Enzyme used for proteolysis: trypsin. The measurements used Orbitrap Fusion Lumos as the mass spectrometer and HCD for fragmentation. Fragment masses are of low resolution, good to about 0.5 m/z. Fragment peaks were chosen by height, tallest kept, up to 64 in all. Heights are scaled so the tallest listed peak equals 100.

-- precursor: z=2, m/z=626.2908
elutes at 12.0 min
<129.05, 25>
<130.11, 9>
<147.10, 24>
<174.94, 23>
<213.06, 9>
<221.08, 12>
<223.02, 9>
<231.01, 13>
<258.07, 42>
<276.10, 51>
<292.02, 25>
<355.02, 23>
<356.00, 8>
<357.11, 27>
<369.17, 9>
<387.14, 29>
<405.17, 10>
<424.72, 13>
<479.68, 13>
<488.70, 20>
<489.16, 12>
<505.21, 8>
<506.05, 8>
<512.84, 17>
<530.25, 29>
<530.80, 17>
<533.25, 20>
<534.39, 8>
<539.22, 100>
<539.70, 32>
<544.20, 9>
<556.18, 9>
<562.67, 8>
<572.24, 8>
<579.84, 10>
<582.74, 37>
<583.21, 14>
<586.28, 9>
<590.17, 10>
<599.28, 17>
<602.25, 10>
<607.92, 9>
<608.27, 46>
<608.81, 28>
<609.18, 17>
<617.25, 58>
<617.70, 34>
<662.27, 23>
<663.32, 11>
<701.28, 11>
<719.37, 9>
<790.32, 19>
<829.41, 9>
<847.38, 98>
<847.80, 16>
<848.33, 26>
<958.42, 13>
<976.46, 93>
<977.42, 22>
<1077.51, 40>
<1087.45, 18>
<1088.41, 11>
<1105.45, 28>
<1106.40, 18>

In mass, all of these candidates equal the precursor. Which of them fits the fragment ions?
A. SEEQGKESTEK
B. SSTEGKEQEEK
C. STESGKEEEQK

The answer is SSTEGKEQEEK, option B.

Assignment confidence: 0.99
Fragment ions: {"533.25": "y4", "662.27": "y5", "790.32": "y6", "847.38": "y7", "976.46": "y8", "1077.51": "y9", "539.22": "y9++", "582.74": "y10++", "174.94": "b2", "590.17": "b6", "719.37": "b7", "1105.45": "b10", "129.05": "y1-H2O", "258.07": "b3-H2O", "572.24": "b6-H2O", "701.28": "b7-H2O", "1087.45": "b10-H2O", "147.10": "y1 or a2", "276.10": "y2 or b3", "387.14": "b4-H2O or y3-H2O", "405.17": "b4 or y3", "488.70": "y8++ or b9++", "829.41": "y7-H2O or b8-H2O", "958.42": "b9-H2O or y8-H2O", "617.25": "precursor-H2O++", "534.39": "y4 isotope", "663.32": "y5 isotope", "977.42": "y8 isotope", "1106.40": "b10 isotope"}